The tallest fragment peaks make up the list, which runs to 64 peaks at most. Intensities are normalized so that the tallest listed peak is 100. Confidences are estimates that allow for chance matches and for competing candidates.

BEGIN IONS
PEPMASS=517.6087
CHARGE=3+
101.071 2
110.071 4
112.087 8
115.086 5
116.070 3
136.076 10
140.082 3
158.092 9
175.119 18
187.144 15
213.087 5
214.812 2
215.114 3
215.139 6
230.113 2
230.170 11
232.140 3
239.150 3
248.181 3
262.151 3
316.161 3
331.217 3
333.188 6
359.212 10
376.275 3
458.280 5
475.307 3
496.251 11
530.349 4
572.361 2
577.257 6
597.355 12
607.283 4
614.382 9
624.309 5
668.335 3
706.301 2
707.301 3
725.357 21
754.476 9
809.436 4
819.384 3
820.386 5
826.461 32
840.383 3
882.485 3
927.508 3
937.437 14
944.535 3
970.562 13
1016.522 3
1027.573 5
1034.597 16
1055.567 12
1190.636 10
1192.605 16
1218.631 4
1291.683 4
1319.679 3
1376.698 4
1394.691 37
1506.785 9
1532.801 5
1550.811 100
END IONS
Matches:
1. [TMT6plex]-EVRPDTQYTGR (confident)
Modifications: a TMT 6/10/11-plex tag on the N-terminus | Cleavages seen: 10 of 10 | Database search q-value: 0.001 | Taxon: Homo sapiens | Residues whose order the peaks leave open: none
Fragment annotation: 101.07 (imm Q), 112.09 (imm R-NH3), 136.08 (imm Y), 158.09 (y1-NH3), 175.12 (y1), 213.09 (internal PD), 215.11 (y2-NH3), 230.11 (internal TQ), 230.17 (tag ion), 232.14 (y2), 316.16 (y3-NH3), 331.22 (a1), 333.19 (y3), 359.21 (b1), 458.28 (b2), 496.25 (y4), 597.36 (b3-NH3), 607.28 (y5-NH3), 614.38 (b3), 624.31 (y5), 706.30 (internal PDTQYT), 725.36 (y6), 809.44 (b5-NH3), 826.46 (b5), 840.38 (y7), 927.51 (b6), 937.44 (y8), 1027.57 (a7), 1055.57 (b7), 1190.64 (a8), 1192.61 (y10), 1218.63 (b8), 1291.68 (a9), 1319.68 (b9), 1376.70 (b10), 1550.81 (prec)

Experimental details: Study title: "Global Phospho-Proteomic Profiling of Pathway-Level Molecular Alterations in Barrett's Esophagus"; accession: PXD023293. Derived from Homo sapiens. enzyme=trypsin. Instrument = Q Exactive HF-X. The software merged each recognised isotope cluster into one peak at charge 1.